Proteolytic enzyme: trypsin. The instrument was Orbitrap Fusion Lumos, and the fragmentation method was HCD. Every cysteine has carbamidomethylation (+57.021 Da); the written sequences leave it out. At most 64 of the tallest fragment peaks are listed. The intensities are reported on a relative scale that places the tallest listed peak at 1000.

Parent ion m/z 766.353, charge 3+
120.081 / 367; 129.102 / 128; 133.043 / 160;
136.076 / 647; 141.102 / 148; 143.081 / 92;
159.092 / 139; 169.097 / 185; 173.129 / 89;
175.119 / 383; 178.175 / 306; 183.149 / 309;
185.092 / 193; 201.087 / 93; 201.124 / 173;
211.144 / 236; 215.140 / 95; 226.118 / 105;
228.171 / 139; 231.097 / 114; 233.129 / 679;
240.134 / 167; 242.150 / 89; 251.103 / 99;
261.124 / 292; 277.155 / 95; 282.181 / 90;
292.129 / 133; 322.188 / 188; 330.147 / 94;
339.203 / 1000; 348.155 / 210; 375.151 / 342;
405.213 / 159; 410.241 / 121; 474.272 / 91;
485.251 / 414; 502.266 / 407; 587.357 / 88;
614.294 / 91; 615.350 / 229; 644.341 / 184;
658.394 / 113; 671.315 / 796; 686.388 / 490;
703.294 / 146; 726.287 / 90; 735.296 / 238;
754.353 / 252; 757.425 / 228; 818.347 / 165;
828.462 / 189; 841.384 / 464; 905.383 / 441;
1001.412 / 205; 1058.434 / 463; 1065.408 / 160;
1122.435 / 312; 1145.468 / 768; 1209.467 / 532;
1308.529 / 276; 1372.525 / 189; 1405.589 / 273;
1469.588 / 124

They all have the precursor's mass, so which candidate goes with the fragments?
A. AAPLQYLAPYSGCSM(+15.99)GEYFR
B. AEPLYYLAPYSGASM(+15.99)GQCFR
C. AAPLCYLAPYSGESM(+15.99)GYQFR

A.

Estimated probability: 99%
Annotated peaks: {"120.08": "immonium F", "133.04": "immonium C(cam)", "136.08": "immonium Y", "143.08": "b2", "175.12": "y1", "240.13": "b3", "282.18": "int(APL)", "322.19": "y2", "330.15": "int(PYS-18)", "339.20": "int(PLQ)", "348.16": "int(PYS)", "405.21": "int(LQY)", "410.24": "int(APLQ)", "485.25": "y3", "502.27": "int(PLQY)", "614.29": "y4", "615.35": "int(PLQYL)", "644.34": "b6", "671.32": "y5", "686.39": "int(PLQYLA)", "703.29": "y12-64^2", "726.29": "y12-18^2", "735.30": "y12^2", "754.35": "y6-64", "757.43": "b7", "818.35": "y6", "828.46": "b8", "841.38": "y7-64", "905.38": "y7", "1001.41": "y8-64", "1058.43": "y9-64", "1065.41": "y8", "1122.44": "y9", "1145.47": "y10-64", "1209.47": "y10", "1308.53": "y11-64", "1372.53": "y11", "1405.59": "y12-64", "1469.59": "y12"}